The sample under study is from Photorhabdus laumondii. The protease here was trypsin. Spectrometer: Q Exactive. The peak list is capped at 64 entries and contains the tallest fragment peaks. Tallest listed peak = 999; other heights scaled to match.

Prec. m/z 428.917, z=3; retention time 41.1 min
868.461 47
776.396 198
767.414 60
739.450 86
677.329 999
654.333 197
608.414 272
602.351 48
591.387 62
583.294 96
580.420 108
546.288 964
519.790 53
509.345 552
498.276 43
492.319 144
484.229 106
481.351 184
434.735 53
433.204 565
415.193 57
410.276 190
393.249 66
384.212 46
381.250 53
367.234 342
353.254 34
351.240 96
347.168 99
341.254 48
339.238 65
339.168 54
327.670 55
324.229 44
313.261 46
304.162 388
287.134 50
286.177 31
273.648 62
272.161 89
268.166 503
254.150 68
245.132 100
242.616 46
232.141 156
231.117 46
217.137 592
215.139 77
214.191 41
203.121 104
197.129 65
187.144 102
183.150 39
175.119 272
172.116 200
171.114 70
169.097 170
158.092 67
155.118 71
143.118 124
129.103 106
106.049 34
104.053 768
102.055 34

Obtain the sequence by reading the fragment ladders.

The precursor is at m/z 428.917, its charge is 3+, and its neutral mass is 1283.729 Da.

We read the y series from the C-terminus, starting from water plus a proton (19.018):
y1 175.119: +156.101 = R
y2 304.162: +129.043 = E
y3 433.204: +129.042 = E
y4 546.288: +113.084 = L/I
y5 677.329: +131.041 = M
y6 776.396: +99.067 = V
Delta mass, final y ion to intact peptide (MH+): 508.34 = a gap that this step does not resolve

b-ion ladder, read starting at the N-terminus, from a single proton (1.007):
b 339.238: +338.231 = a gap that this step does not resolve
b 410.276: +71.038 = A
b 509.345: +99.069 = V
b 608.414: +99.069 = V
b 739.450: +131.036 = M

Result: [gap 338.231]AVVMLEER, incomplete where a mass is shown. I and L are not distinguished.

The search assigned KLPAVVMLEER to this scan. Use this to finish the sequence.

The gap of 338.231 is KLP, calculated 338.232.
Its calculated mass is 1283.727 Da, and the precursor gives 1283.729.

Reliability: 0.99
Fragment assignments: {"102.055": "immonium E", "104.053": "immonium M", "143.118": "int AV-CO", "158.092": "y1-NH3", "169.097": "int PA", "171.114": "int AV", "175.119": "y1", "197.129": "b4-NH3++", "203.121": "int VM-CO", "214.191": "a2", "217.137": "int ML-CO", "231.117": "int VM", "245.132": "int ML", "268.166": "int PAV", "273.648": "y4++", "287.134": "y2-NH3", "304.162": "y2", "339.168": "y5++", "339.238": "b3", "367.234": "int PAVV", "381.250": "int LPAV", "393.249": "b4-NH3", "410.276": "b4", "415.193": "y3-H2O", "433.204": "y3", "481.351": "a5", "492.319": "b5-NH3", "498.276": "int PAVVM", "509.345": "b5", "546.288": "y4", "580.420": "a6", "591.387": "b6-NH3", "608.414": "b6", "677.329": "y5", "739.450": "b7", "776.396": "y6"}